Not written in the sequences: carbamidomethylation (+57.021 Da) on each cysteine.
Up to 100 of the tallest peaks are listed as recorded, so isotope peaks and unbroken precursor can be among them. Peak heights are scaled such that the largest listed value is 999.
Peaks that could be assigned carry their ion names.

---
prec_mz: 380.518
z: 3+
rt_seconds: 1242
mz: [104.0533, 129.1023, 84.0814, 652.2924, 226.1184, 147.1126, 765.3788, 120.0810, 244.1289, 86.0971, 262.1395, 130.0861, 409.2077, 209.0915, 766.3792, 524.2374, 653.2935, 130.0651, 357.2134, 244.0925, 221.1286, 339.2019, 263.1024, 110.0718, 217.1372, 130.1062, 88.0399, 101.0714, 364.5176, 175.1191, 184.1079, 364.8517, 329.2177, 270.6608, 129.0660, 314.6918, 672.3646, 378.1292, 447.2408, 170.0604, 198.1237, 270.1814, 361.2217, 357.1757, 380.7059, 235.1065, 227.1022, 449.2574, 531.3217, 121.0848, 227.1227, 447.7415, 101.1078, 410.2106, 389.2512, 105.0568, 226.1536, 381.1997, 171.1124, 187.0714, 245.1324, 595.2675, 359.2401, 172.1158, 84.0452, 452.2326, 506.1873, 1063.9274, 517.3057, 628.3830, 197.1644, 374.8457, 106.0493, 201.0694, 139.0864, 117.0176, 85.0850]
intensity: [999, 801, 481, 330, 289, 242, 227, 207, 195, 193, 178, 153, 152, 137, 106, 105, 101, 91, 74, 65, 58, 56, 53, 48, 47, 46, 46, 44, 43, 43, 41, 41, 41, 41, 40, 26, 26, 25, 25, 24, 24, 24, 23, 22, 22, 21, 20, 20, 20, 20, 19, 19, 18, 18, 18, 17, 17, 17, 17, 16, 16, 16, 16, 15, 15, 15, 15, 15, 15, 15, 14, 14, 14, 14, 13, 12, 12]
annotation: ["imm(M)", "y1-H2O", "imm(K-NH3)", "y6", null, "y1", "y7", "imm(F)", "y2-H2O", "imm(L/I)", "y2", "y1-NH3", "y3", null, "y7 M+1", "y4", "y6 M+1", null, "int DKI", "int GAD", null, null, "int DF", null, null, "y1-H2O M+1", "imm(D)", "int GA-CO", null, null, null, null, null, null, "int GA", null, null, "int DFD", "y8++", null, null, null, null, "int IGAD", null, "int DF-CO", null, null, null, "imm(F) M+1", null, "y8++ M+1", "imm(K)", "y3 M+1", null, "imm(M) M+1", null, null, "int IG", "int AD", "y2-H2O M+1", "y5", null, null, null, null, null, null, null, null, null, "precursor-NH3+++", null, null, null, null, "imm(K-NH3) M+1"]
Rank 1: MDKIGADFDK
Confidence: 0.99
Could also be: none in contention
Mods: none | Backbone bonds with an ion: 8 of 9 | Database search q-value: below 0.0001 | Precursor neutral mass: 1138.532 Da | Order not shown by the fragments: M1-D2

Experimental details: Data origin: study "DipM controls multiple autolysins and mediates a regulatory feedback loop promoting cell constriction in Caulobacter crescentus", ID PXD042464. The analysed material came from Caulobacter vibrioides. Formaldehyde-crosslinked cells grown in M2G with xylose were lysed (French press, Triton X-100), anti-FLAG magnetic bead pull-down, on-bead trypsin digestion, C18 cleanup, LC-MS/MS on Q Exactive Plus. Conditions of this sample: strain: NA1000 derivative; material: cells; extract: anti-FLAG co-immunoprecipitation after formaldehyde crosslinking. The peptides result from digestion with trypsin. Fragment spectra were generated by HCD and measured on Q Exactive Plus.